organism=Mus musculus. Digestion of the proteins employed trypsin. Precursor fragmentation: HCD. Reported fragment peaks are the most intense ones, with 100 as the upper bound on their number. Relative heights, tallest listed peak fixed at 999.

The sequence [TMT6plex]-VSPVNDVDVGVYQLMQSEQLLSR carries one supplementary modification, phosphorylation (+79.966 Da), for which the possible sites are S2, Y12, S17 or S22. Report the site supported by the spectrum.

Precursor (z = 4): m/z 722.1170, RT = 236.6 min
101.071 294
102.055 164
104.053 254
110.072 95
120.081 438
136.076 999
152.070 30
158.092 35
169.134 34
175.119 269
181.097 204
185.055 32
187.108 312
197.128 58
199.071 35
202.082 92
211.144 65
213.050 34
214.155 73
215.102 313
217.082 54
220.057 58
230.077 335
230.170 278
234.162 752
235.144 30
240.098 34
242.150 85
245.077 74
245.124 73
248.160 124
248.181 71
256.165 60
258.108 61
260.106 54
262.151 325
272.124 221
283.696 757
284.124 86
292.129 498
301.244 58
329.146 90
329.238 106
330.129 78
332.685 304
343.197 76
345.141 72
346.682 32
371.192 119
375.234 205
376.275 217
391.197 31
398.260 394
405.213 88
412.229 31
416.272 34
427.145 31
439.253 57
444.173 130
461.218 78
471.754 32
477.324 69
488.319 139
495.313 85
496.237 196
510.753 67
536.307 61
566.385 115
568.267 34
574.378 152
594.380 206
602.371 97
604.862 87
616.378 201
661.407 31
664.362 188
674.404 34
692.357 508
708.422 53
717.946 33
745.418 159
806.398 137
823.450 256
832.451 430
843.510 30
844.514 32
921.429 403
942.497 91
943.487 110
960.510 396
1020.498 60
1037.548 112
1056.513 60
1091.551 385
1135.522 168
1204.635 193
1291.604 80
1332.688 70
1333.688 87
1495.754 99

The signal assigned to b2+ at 496.237, b4+ at 692.357 and b6+ at 921.429 is compatible with S2 and not with Y12. It is S2, and not S17, that fits b4+ at 692.357, y7+ at 832.451 and b6+ at 921.429. b4+ at 692.357, y7+ at 832.451 and b6+ at 921.429: consistent with S2, not with S22. Modification site S2, peptide [TMT6plex]-VS[Phospho]PVNDVDVGVYQLMQSEQLLSR.

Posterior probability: 0.99
Peaks accounted for: 175.12: y1+, 262.15: y2+, 375.23: y3+, 488.32: y4+, 616.38: y5+, 745.42: y6+, 832.45: y7+, 960.51: y8+, 1091.55: y9+, 1204.64: y10+, 1332.69: y11+, 1495.75: y12+, 329.24: b1+, 496.24: b2+, 692.36: b4+, 806.40: b5+, 921.43: b6+, 1020.50: b7+, 1135.52: b8+, 1291.60: b10+, 158.09: y1-NH3+, 245.12: y2-NH3+, 942.50: y8-H2O+, 943.49: y8-NH3+, 471.75: y8-H2O++, 398.26: b2-H3PO4+, 495.31: b3-H3PO4+, 594.38: b4-H3PO4+, 708.42: b5-H3PO4+, 823.45: b6-H3PO4+, 1037.55: b8-H3PO4+, 301.24: a1+, 664.36: a4+, 169.13: internal PV-CO, 187.11: internal DV-CO, 197.13: internal PV, 199.07: internal SE-H2O, 202.08: internal ND-CO, 214.16: internal QL-CO, 215.10: internal DV, 217.08: internal SE, 230.08: internal ND, 240.10: internal EQ-H2O, 242.15: internal QL, 256.17: internal VGV, 258.11: internal EQ, 260.11: internal MQ, 272.12: internal DVG, 292.13: internal YQ, 329.15: internal VND, 330.13: internal DVD, 345.14: internal QSE, 371.19: internal EQL, 391.20: internal VYQ, 405.21: internal YQL, 444.17: internal NDVD, 101.07: Q immonium, 102.06: E immonium, 104.05: M immonium, 136.08: Y immonium, 230.17: cleaved tag, 1333.69: y11+ iso1